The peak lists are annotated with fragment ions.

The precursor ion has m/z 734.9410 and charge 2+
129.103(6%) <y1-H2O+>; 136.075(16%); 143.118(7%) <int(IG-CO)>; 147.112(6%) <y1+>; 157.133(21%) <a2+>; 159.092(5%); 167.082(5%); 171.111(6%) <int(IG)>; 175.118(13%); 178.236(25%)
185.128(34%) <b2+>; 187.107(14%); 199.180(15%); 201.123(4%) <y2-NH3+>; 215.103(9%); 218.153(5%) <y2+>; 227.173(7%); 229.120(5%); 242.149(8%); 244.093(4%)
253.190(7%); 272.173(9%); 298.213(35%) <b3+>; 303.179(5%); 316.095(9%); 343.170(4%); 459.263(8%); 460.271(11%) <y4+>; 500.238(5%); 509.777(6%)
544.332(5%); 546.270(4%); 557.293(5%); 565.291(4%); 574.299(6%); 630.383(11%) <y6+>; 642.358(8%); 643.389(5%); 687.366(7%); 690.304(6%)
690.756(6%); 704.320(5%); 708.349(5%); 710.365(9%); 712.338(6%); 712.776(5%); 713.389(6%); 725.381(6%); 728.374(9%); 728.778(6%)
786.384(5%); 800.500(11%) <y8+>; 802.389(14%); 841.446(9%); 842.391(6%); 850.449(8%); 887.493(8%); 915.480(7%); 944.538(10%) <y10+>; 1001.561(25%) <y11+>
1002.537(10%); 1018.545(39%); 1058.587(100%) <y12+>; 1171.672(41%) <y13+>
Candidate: ALIIGGGSGLGLEIAK, 0.99
Modified residues: none | Chemical formula: C66H117N17O20 | Calculated monoisotopic mass: 1467.8661 Da | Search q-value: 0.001

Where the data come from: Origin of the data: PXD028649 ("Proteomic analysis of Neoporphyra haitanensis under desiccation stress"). Taxon: Pyropia haitanensis. Freeze-dried thalli lysed in SDT buffer, acetone-precipitated, trypsin-digested, desalted; peptides fractionated and analysed by nano-LC (Easy-nLC 1200, PepMap C18) MS/MS on an Orbitrap Fusion Lumos; label-free quantification. Recorded for this sample: material: thalli; treatment: desiccation to 5% relative water content. Digestion was done with trypsin. Mass spectrometer Orbitrap Fusion Lumos, fragmentation HCD.